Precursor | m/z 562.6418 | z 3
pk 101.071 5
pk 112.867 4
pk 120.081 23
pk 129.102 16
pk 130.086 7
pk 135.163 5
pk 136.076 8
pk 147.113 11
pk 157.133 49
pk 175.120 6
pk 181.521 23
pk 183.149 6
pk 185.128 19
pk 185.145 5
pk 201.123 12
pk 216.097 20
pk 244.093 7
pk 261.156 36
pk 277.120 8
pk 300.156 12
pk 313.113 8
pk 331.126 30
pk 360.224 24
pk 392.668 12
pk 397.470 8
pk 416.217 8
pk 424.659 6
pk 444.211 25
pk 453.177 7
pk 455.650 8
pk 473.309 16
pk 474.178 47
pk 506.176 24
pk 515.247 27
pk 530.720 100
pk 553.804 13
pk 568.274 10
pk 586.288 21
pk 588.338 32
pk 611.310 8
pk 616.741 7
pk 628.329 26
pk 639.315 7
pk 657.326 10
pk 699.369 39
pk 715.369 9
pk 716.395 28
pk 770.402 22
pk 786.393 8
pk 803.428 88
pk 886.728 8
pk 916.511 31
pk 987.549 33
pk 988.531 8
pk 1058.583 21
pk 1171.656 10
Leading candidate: ALDSQIAALSQDIVNK, 0.99
Mods: none; Molecular formula: C72H124N20O26; Matched intensity: 62%; Bonds covered: 13 of 15; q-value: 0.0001; Protein's organism: Pisum sativum; Measured neutral mass: 1684.904 Da; Order not shown by the fragments: A1-L2, S4-Q5
Assignments:
pk 101.071 5 imm Q
pk 112.867 4 ?
pk 120.081 23 ?
pk 129.102 16 y1-H2O
pk 130.086 7 y1-NH3
pk 135.163 5 ?
pk 136.076 8 ?
pk 147.113 11 y1
pk 157.133 49 a2
pk 175.120 6 ?
pk 181.521 23 ?
pk 183.149 6 ?
pk 185.128 19 b2
pk 185.145 5 ?
pk 201.123 12 internal LS
pk 216.097 20 internal SQ
pk 244.093 7 internal QD
pk 261.156 36 y2
pk 277.120 8 ?
pk 300.156 12 b3
pk 313.113 8 internal DSQ-H2O
pk 331.126 30 internal DSQ
pk 360.224 24 y3
pk 392.668 12 ?
pk 397.470 8 ?
pk 416.217 8 ?
pk 424.659 6 ?
pk 444.211 25 internal LDSQ
pk 453.177 7 ?
pk 455.650 8 ?
pk 473.309 16 y4
pk 474.178 47 ?
pk 506.176 24 ?
pk 515.247 27 b5
pk 530.720 100 ?
pk 553.804 13 ?
pk 568.274 10 ?
pk 586.288 21 ?
pk 588.338 32 y5
pk 611.310 8 b6-NH3
pk 616.741 7 ?
pk 628.329 26 b6
pk 639.315 7 ?
pk 657.326 10 ?
pk 699.369 39 b7
pk 715.369 9 ?
pk 716.395 28 y6
pk 770.402 22 b8
pk 786.393 8 y7-NH3
pk 803.428 88 y7
pk 886.728 8 ?
pk 916.511 31 y8
pk 987.549 33 y9
pk 988.531 8 ?
pk 1058.583 21 y10
pk 1171.656 10 ?

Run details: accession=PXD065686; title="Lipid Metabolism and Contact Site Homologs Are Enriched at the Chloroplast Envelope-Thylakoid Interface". Sample: Lathyrus oleraceus. Proteins were subjected to digestion with trypsin. The experiment used Orbitrap Eclipse as its mass spectrometer.